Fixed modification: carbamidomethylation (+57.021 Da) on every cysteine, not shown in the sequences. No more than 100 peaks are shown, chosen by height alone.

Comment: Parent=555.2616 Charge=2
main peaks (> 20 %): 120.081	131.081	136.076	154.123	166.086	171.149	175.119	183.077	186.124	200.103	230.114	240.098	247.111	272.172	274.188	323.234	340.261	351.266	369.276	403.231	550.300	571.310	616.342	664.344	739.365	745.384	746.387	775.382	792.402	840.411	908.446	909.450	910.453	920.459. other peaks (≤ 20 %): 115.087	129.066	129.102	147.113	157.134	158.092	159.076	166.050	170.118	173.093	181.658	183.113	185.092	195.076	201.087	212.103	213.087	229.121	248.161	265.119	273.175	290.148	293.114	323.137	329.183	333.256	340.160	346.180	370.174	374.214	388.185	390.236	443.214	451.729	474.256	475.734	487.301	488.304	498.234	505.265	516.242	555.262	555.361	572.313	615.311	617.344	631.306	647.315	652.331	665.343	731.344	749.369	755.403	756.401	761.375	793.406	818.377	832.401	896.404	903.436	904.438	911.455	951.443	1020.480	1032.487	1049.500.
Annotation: 147.113: y1 +K; 749.369: y7; 896.404: y8 +M[Oxidation]; 129.102: y1-H2O; 832.401: y8-CH4SO; 186.124: a2; 555.262: prec++
Interpretation: NVM[Oxidation]SELSGEK
ID confidence: 0.90
Lower-ranked matches: none
Modified residues: oxidation on M3 | Chemical formula: C44H76N12O19S | Calculated monoisotopic mass: 1108.5070 Da | Share of listed intensity explained: 5% | Cleavages seen: 3 of 9 | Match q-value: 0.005 | Observed mass: 1108.509 Da
Apparently also in the isolation window: SAQTQVEQQNFEVR, 3+, precursor 555.27. Ions: 159.076: b2; 175.119: y1; 274.188: y2; 388.185: b4; 403.231: y3; 516.242: b5; 550.300: y4; 615.311: b6; 664.344: y5; 792.402: y6; 920.459: y7; 1049.500: y8

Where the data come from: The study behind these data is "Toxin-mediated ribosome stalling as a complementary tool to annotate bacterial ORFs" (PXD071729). The sample was prepared from Mycobacterium tuberculosis H37Rv. Proteolysis: trypsin. Analysis was carried out on Orbitrap Eclipse.